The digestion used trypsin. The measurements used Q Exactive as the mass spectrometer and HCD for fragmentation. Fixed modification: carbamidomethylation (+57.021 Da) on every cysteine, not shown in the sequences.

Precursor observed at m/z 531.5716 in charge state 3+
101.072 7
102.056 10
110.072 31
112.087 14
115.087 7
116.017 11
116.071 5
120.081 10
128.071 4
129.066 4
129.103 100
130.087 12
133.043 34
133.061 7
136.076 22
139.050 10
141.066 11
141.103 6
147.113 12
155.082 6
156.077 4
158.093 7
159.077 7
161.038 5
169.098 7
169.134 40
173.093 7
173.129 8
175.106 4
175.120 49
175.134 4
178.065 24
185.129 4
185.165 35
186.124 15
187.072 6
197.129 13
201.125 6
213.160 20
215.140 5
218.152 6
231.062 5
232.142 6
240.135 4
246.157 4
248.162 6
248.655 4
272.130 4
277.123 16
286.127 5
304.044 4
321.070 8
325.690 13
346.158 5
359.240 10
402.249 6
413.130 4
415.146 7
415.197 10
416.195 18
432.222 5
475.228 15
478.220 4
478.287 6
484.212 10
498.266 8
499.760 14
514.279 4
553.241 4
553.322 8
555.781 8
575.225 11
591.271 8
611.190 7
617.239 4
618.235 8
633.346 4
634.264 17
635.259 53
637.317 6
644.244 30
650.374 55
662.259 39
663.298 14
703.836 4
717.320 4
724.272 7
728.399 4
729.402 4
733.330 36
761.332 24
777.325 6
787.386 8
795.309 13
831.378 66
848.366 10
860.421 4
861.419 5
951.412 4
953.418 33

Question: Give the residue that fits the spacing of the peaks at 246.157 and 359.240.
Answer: For a gap of 113.083, the match is leucine or isoleucine (L/I), with residue mass 113.084.

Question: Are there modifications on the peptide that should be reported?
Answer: None to report.

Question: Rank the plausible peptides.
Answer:
1. CCYNCGKPGHLAR (confidence 0.99)

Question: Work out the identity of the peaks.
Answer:
175.120  y1 +R
246.157  y2 +A
359.240  y3 +L
248.655  y4^2 +H
553.322  y5 +G
650.374  y6 +P
325.690  y6^2
498.266  y9^2 +CGK
321.070  b2 +CC
158.093  y1-NH3
478.287  y4-H2O
633.346  y6-NH3
133.043  a1
110.072  H immonium
112.087  R-NH3 immonium
136.076  Y immonium

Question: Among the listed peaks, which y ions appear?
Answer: y1, y2, y3, y4, y5, y6 and y9.

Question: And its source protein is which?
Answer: CCHC-type zinc finger nucleic acid binding protein (CNBP, P62633), residues 97 to 109.

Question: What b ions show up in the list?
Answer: b2.